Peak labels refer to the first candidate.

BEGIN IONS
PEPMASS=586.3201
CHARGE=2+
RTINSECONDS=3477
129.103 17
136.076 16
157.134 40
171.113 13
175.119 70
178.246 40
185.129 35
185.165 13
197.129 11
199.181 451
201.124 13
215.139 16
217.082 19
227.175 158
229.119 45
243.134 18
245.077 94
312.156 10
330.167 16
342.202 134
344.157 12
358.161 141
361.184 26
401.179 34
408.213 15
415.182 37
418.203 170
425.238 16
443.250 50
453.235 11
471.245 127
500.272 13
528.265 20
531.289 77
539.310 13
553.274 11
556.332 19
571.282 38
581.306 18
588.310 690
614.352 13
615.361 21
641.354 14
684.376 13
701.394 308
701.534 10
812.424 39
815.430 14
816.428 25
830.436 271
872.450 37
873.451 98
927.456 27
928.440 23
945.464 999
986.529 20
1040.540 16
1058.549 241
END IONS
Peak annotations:
m/z 175.119: y(1) +R
m/z 361.184: y(3) +GE
m/z 418.203: y(4) +G
m/z 531.289: y(5) +I
m/z 588.310: y(6) +G
m/z 701.394: y(7) +I
m/z 830.436: y(8) +E
m/z 945.464: y(9) +D
m/z 1058.549: y(10) +L
m/z 227.175: b(2) +IL
m/z 342.202: b(3) +D
m/z 471.245: b(4) +E
m/z 641.354: b(6) +IG
m/z 344.157: y(3)-NH3
m/z 401.179: y(4)-NH3
m/z 571.282: y(6)-NH3
m/z 812.424: y(8)-H2O
m/z 927.456: y(9)-H2O
m/z 928.440: y(9)-NH3
m/z 1040.540: y(10)-H2O
m/z 453.235: b(4)-H2O
m/z 199.181: a(2)
m/z 443.250: a(4)
m/z 171.113: IG internal
m/z 201.124: LD-CO internal
m/z 215.139: EI-CO internal
m/z 217.082: DE-CO internal
m/z 229.119: LD internal
m/z 243.134: EI internal
m/z 245.077: DE internal
m/z 358.161: LDE internal
m/z 415.182: DEIG internal
Call: ILDEIGIGGER (99%)
Elemental formula: C50H86N14O18 | Precursor error: +1.0 ppm | Bonds covered: 9 of 10 | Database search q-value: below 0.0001 | Precursor neutral mass: 1170.626 Da

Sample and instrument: The sample material stems from Moorella thermoacetica ATCC 39073. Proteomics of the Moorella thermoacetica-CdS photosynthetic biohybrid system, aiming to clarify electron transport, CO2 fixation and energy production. Sample details: strain: ATCC 39073. Proteins were proteolysed with trypsin. The fragmentation method was HCD, and the measurements were made on Orbitrap Fusion Lumos.